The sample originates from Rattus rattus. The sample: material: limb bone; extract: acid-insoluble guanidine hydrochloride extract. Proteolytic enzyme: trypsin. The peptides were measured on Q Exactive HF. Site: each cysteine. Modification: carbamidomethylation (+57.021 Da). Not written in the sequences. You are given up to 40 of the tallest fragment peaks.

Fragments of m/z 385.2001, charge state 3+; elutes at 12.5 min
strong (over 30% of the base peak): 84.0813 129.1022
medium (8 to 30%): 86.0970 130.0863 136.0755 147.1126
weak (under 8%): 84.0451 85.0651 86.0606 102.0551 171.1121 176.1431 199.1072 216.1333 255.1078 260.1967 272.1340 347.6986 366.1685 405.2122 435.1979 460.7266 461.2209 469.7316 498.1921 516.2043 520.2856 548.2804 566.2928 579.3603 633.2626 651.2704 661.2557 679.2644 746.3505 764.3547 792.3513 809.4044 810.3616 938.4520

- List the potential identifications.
  SKEDDRYLK
Confidence: confident

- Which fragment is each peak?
  147.1126 y1, 260.1967 y2, 579.3603 y4, 347.6986 y5^2, 809.4044 y6, 405.2122 y6^2, 938.4520 y7, 469.7316 y7^2, 216.1333 b2, 366.1685 b6^2, 129.1022 y1-H2O, 130.0863 y1-NH3, 460.7266 y7-H2O^2, 461.2209 y7-NH3^2, 199.1072 b2-NH3, 435.1979 internal DRY, 516.2043 internal EDDR, 548.2804 internal DRYL, 84.0451 immonium E-H2O, 84.0813 immonium K-NH3, 86.0970 immonium L/I, 102.0551 immonium E, 136.0755 immonium Y

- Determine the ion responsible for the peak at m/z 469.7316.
  You are looking at y7^2 at m/z 469.7316, which corresponds to the last 7 residues (EDDRYLK), charge 2+.

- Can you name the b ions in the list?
  b2 and b6.

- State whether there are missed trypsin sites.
  2 (after K2 and R6).